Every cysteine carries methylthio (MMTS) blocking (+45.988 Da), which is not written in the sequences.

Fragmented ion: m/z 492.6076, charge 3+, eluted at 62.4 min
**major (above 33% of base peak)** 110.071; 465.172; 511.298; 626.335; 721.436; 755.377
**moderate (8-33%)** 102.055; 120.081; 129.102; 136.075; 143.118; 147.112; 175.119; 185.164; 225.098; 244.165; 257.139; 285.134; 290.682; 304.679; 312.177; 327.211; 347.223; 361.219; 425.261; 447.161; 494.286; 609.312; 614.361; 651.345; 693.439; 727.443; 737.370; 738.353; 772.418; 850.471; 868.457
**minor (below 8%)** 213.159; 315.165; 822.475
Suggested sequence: GIRPSPLENSLHR (confident, 99%)
Monoisotopic mass: 1474.8005 Da
Error: +0.3 ppm
Explained intensity: 67%
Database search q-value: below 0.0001
Observed mass: 1474.801 Da
Annotated peaks:
  175.12 y1
  312.18 y2
  425.26 y3
  626.34 y5
  755.38 y6
  868.46 y7
  327.21 b3
  511.30 b5
  304.68 b6++
  721.44 b7
  361.22 b7++
  850.47 b8
  651.35 b12++
  494.29 y4-H2O
  609.31 y5-NH3
  737.37 y6-H2O
  738.35 y6-NH3
  143.12 a2
  693.44 a7
  822.48 a8
  315.17 int NSL
  102.06 E immonium
  110.07 H immonium

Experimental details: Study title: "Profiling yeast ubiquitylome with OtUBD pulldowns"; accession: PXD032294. The origin of the sample is Saccharomyces cerevisiae. Experimental condition: material: whole cell lysate, affinity pulldown eluate; medium: YPD; time: mid-exponential phase. Proteins were cut into peptides with trypsin. The measurements were made on Q Exactive.